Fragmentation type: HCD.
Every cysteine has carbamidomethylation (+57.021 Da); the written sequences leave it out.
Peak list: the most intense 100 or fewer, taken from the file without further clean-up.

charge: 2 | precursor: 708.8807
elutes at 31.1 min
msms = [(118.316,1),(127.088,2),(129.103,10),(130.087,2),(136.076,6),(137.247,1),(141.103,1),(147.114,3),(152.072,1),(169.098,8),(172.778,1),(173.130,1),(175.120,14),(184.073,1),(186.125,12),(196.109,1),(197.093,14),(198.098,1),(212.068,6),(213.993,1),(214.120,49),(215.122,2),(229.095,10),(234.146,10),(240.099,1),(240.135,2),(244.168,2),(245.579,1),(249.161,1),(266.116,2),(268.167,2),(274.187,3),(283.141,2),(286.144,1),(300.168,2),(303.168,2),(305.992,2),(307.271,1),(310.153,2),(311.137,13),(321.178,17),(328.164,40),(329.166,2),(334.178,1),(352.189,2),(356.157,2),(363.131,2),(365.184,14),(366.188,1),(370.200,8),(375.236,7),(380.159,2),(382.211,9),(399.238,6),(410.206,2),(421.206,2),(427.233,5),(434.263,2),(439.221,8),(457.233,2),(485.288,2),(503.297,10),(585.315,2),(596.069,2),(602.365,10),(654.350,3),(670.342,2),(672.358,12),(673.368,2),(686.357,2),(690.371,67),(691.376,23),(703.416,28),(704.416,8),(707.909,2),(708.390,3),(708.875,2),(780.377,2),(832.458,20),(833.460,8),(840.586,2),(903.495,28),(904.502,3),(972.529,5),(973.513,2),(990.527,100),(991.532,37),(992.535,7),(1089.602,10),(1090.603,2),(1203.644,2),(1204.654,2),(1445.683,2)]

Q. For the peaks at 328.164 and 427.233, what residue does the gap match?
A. Subtraction gives 99.069, which matches the residue mass of valine (V) (99.068).

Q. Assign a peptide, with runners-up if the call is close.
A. VNNVSAETVQTVR - secure

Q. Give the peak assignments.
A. 175.12 = y1, 186.13 = a2, 196.11 = b2-18, 197.09 = b2-17, 198.10 = b2-17 M+1, 214.12 = b2, 215.12 = b2 M+1, 229.10 = int. NN, 274.19 = y2, 300.17 = a3, 310.15 = b3-18, 311.14 = b3-17, 328.16 = b3, 329.17 = b3 M+1, 375.24 = y3, 399.24 = a4, 410.21 = b4-17, 427.23 = b4, 485.29 = y4-18, 503.30 = y4, 602.37 = y5, 703.42 = y6, 704.42 = y6 M+1, 832.46 = y7, 833.46 = y7 M+1, 903.50 = y8, 904.50 = y8 M+1, 990.53 = y9, 991.53 = y9 M+1, 992.54 = y9 M+2, 1089.60 = y10, 1090.60 = y10 M+1, 1203.64 = y11, 1204.65 = y11 M+1